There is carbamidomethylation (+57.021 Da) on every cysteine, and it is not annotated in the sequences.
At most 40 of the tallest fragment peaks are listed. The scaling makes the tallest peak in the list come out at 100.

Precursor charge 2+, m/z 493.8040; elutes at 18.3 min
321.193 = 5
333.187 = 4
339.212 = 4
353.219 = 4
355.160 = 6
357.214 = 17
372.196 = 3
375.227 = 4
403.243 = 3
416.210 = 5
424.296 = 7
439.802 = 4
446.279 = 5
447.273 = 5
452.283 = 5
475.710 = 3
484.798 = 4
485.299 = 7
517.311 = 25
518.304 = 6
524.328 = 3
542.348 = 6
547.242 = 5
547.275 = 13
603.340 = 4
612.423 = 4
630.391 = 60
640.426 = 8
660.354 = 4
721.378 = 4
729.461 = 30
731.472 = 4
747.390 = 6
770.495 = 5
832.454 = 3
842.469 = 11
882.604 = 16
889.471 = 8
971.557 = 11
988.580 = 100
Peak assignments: 333.187: y3, 357.214: b3, 446.279: y4, 452.283: b4-H2O, 484.798: p-H2O(2+), 485.299: p-NH3(2+), 517.311: y5, 630.391: y6, 729.461: y7
Leading candidate: EKVIALTGR [very high, 99%]
Modifications: none
Theoretical neutral mass: 985.5920 Da
Precursor mass error: +1.4 ppm
Share of listed intensity explained: 37%
Backbone bonds with an ion: 5 of 8
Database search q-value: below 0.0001
Protein: Serine hydroxymethyltransferase (glyA, Q57DY5)
Residues: 422-430
Taxon: Brucella abortus
Observed mass: 985.593 Da

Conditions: Taxonomy: Brucella abortus. Cleavage enzyme: trypsin. Instrument of acquisition: timsTOF Pro.